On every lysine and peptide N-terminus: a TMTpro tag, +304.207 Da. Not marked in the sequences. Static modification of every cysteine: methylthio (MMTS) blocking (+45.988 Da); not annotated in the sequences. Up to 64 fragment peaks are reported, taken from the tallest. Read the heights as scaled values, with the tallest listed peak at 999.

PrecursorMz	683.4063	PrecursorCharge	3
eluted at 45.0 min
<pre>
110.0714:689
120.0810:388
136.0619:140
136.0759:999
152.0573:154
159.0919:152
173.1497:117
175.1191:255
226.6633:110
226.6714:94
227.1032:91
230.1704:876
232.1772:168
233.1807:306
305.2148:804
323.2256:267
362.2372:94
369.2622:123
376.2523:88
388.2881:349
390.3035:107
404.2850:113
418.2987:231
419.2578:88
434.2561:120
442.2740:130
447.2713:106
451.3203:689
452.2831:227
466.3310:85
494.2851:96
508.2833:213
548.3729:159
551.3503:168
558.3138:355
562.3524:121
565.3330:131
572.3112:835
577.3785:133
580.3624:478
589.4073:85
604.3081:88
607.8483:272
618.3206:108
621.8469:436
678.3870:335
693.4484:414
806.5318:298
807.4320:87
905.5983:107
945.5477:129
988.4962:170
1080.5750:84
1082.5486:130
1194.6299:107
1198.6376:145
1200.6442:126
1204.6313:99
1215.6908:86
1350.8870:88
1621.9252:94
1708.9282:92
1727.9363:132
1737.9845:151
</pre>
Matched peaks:
451.3203 → y1
580.3624 → y2
693.4484 → y3
806.5318 → y4
905.5983 → y5
369.2622 → b1^2+
508.2833 → b3^2+
572.3112 → b4^2+
621.8469 → b5^2+
678.3870 → b6^2+
562.3524 → y2-18
305.2148 → cleaved tag
Peptide call: KCEQVLIEK (confidence 99%)
PTMs: only the fixed ones
Molecular formula: C72[13C]21H161N15[15N]6O24S2
Precursor mass error: -1.0 ppm
Explained intensity: 33%
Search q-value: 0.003
Species: Homo sapiens

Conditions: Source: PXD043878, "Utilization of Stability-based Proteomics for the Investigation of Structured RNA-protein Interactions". Organism: Homo sapiens. enzyme=trypsin. Instrument: Orbitrap Exploris 480, HCD.